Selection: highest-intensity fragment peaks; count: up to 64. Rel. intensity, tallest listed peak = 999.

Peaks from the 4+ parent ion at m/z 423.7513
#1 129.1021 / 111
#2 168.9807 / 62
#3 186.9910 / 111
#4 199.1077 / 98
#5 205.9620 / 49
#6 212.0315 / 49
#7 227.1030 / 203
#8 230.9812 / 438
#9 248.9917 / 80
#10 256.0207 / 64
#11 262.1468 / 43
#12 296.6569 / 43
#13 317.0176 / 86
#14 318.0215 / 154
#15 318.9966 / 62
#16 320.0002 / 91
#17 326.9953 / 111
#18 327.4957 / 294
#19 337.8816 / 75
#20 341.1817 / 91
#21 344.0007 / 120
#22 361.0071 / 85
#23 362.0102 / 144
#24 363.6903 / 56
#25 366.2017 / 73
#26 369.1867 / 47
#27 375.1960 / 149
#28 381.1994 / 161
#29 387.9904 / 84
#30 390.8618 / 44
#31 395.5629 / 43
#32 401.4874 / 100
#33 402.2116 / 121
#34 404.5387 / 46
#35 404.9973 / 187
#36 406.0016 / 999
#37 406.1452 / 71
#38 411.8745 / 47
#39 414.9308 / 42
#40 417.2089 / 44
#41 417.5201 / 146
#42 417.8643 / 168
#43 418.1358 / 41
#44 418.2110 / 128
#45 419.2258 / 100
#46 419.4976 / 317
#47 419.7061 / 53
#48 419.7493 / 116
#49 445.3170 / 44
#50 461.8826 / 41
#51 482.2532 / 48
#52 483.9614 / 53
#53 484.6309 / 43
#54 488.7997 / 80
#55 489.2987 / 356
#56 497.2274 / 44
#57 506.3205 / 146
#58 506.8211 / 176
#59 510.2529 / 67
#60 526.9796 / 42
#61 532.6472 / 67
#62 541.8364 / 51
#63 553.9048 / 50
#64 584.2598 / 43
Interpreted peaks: 506.32 y10(2+), 337.88 y10(3+), 541.84 y11(2+), 489.30 y15(3+), 227.10 b2, 262.15 b5(2+), 341.18 b7(2+), 296.66 b6-18(2+), 381.20 b8-17(2+), 199.11 a2, 419.50 prec-17(4+), 419.75 prec-17(4+)+i, 506.82 y10(2+)+i
Best match: PEPAKSAPAPKKGSKKA
P(correct): 0.85
Formula: C75H130N22O22 | Monoisotopic mass: 1690.9730 Da | Precursor mass error: +1.8 ppm | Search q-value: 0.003 | Measured neutral mass: 1690.976 Da

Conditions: The sample was prepared from Homo sapiens. Sample details: strain: A375; material: melanoma cells; genotype: wild type; extract: MHC class I immunopeptides (mild acid elution); method: Orbitrap Astral, data dependent acquisition. These are peptides measured without any protease digest. For these spectra the fragmentation method was HCD.